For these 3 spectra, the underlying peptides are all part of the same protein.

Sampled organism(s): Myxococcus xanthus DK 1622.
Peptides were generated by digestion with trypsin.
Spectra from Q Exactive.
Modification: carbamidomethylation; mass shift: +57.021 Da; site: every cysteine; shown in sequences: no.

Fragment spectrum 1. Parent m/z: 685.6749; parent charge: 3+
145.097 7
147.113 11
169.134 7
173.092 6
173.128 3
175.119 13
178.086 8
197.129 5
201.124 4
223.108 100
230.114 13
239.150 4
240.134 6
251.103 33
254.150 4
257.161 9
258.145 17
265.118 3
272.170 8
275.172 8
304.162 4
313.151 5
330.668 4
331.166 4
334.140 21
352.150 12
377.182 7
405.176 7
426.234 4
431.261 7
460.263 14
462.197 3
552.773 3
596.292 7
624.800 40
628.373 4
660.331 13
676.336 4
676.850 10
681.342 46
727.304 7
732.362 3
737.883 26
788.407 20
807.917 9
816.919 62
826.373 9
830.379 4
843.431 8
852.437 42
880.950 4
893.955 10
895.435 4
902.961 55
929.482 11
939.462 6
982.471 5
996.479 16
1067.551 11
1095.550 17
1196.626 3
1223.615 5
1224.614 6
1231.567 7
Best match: SYTAGTILGSGTVSNADRER - near certain
Peak identities: 223.11 a2 | 816.92 y16²⁺ | 902.96 y18²⁺ | 681.34 y13²⁺ | 852.44 y17²⁺ | 624.80 y12²⁺ | 251.10 b2 | 737.88 y14²⁺ | 334.14 b3-H2O | 788.41 y15²⁺ | 258.15 int LGS | 460.26 y3 | 230.11 int TAG | 175.12 y1 | 352.15 b3 | 893.96 y18-H2O²⁺ | 807.92 y16-H2O²⁺ | 843.43 y17-H2O²⁺ | 596.29 y11²⁺ | 145.10 int TA-CO | 405.18 b4-H2O | 1231.57 y12-NH3 | 173.09 int TA | 240.13 int LGS-H2O | 830.38 y7-NH3 | 304.16 y2 | 201.12 int TV | 676.34 b7-H2O | 552.77 y10²⁺ | 265.12 int YT | 462.20 b5-H2O | 173.13 int TV-CO

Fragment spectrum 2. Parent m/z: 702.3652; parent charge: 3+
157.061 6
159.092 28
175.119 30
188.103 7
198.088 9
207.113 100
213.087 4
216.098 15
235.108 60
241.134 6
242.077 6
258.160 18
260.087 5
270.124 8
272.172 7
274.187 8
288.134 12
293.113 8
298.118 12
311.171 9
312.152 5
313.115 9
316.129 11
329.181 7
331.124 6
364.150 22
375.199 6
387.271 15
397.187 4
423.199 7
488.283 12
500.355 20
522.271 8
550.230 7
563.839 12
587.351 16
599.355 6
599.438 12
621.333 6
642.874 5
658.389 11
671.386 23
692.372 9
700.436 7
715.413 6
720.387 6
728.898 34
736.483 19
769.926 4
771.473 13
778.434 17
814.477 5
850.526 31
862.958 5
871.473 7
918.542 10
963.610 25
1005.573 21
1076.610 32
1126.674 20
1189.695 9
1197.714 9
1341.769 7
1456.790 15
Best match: AYEWVDGSAYLNHVILVR - near certain
Peak identities: 207.11 a2 | 235.11 b2 | 728.90 y13²⁺ | 850.53 y7 | 175.12 y1 | 159.09 immonium W | 963.61 y8 | 671.39 y12²⁺ | 364.15 b3 | 500.36 y4 | 1126.67 y9 | 736.48 y6 | 778.43 y14²⁺ | 1456.79 y13 | 216.10 int GSA | 387.27 y3 | 288.13 int EW-CO | 298.12 int EW-H2O | 563.84 y9²⁺ | 316.13 int EW | 198.09 int GSA-H2O | 1197.71 y10 | 274.19 y2 | 293.11 int YE | 550.23 b4 | 871.47 y15²⁺ | 1341.77 y12 | 599.36 y10²⁺ | 331.12 int DGSA | 242.08 int DGS-H2O | 720.39 y13-NH3²⁺ | 862.96 y15-NH3²⁺ | 260.09 int DGS | 642.87 y11²⁺ | 769.93 y14-NH3²⁺

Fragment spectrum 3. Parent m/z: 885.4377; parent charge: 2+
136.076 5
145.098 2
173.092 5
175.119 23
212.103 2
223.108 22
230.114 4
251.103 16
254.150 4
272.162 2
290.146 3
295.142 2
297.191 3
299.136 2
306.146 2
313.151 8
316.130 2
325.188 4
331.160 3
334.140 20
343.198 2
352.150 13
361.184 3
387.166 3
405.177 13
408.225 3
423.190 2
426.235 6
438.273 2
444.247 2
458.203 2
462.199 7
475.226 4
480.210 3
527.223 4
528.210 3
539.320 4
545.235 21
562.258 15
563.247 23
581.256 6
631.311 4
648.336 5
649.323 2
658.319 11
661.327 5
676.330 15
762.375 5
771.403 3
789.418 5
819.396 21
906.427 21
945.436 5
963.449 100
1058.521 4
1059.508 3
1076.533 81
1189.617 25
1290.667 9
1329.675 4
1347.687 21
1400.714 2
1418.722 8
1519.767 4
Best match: SYTAGTILGSGTVSNADR - near certain
Peak identities: 963.45 y10 | 1076.53 y11 | 1189.62 y12 | 563.25 b6-H2O | 175.12 y1 | 223.11 a2 | 906.43 y9 | 545.24 y5-NH3 | 819.40 y8 | 1347.69 y14 | 334.14 b3-H2O | 251.10 b2 | 562.26 y5 | 676.33 b7-H2O | 405.18 b4-H2O | 352.15 b3 | 1290.67 y13 | 1418.72 y15 | 462.20 b5-H2O | 581.26 b6 | 762.38 y7 | 945.44 y10-H2O | 661.33 y6 | 173.09 int TA | 789.42 b8-H2O | 136.08 immonium Y | 230.11 int TAG | 475.23 y4 | 1058.52 y11-H2O | 1329.68 y14-H2O | 254.15 int GTI-H2O | 1519.77 y16 | 331.16 int TAGT | 290.15 y2 | 361.18 y3 | 1059.51 y11-NH3 | 480.21 b5 | 343.20 int AGTI | 212.10 int TAG-H2O | 272.16 int GTI | 458.20 y4-NH3 | 1400.71 y15-H2O | 145.10 int TA-CO | 423.19 b4

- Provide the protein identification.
  Fumarylacetoacetate hydrolase (MXAN_6349, Q1CYQ0).

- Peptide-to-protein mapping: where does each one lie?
  AYEWVDGSAYLNHVILVR (78-95), SYTAGTILGSGTVSNADR (253-270), SYTAGTILGSGTVSNADRER (253-272).

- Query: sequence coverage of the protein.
  Covered residues: 38/326 (12%).